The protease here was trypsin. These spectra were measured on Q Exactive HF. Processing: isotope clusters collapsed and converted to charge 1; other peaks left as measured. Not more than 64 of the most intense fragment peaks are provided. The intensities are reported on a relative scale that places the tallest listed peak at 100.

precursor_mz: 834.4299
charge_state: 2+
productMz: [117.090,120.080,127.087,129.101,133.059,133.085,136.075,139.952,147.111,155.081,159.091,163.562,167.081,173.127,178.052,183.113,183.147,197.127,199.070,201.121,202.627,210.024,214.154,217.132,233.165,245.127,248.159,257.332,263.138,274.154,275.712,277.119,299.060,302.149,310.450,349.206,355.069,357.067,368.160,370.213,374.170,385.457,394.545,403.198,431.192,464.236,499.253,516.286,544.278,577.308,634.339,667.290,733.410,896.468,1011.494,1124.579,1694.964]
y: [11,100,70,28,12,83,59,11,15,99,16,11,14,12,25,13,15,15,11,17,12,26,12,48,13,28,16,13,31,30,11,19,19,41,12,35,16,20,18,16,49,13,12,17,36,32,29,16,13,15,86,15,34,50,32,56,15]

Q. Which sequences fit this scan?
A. GPFELLDYVGLDTTK (firm, 99%)

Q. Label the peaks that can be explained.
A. 120.080: imm(F) | 127.087: a2 | 129.101: y1-H2O | 136.075: imm(Y) | 147.111: y1 | 155.081: b2 | 217.132: int(PF-CO) | 245.127: int(PF) | 248.159: y2 | 263.138: int(YV) | 274.154: a3 | 277.119: int(FE) | 302.149: b3 | 349.206: y3 | 374.170: int(PFE) | 403.198: a4 | 431.192: b4 | 464.236: y4 | 544.278: b5 | 577.308: y5 | 634.339: y6 | 733.410: y7 | 896.468: y8 | 1011.494: y9 | 1124.579: y10

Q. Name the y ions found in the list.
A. y1, y2, y3, y4, y5, y6, y7, y8, y9 and y10.

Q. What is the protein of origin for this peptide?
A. Hydroxyacyl-coenzyme A dehydrogenase, mitochondrial (Hadh, Q61425), residues 257 to 271.

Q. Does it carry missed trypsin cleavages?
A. Zero missed sites.